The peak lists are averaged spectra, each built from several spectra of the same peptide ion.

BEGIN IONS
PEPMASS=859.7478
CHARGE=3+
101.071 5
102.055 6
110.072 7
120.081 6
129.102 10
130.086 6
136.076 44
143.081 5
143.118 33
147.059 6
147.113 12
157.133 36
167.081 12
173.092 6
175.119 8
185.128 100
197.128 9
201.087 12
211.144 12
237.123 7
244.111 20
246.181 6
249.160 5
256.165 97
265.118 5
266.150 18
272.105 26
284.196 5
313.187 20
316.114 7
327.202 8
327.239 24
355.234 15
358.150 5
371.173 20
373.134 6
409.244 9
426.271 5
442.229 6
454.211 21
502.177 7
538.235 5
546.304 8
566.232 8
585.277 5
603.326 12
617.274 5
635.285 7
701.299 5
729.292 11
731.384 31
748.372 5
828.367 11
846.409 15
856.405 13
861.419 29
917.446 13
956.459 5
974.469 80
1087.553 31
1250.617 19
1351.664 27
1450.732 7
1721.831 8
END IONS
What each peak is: y1 147.113, y2 246.181, y3 409.244, y4 546.304, y5 603.326, y7 731.384, y8 846.409, y9 917.446, y10 974.469, y11 1087.553, y12 1250.617, y13 1351.664, y14 1450.732, y16 1721.831, y16(2+) 861.419, b2 185.128, b3 256.165, b4 355.234, b5 426.271, b9 856.405, y1-H2O 129.102, y1-NH3 130.086, y10-H2O 956.459, a2 157.133, a4 327.239, int. AA 143.081, int. AE-CO 173.092, int. AE 201.087, int. TY-CO 237.123, int. PC[Propionamide]-CO 244.111, int. TY 265.118, int. PC[Propionamide] 272.105, int. AAVA 313.187, int. AED 316.114, int. GHY 358.150, int. PC[Propionamide]V 371.173, int. AEDG 373.134, int. C[Propionamide]VTY 538.235, int. PC[Propionamide]VTY 635.285, int. PC[Propionamide]VTYI 748.372, imm(E) 102.055, imm(H) 110.072, imm(Y) 136.076
Match: IAAVAEDGEPC[Propionamide]VTYIGADGAGHYVK
How sure: very strong, 99%
Calculated monoisotopic mass: 2576.2217 Da
Backbone bonds with an ion: 18 of 24
Protein match: 6-phosphogluconate dehydrogenase, decarboxylating (gnd, P00350)
Residues: 159-183
Residues whose order the peaks leave open: I1-A2, E6-E9, P10-C11, G19-A20

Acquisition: The sample material stems from Escherichia coli. Ions fragmented via HCD.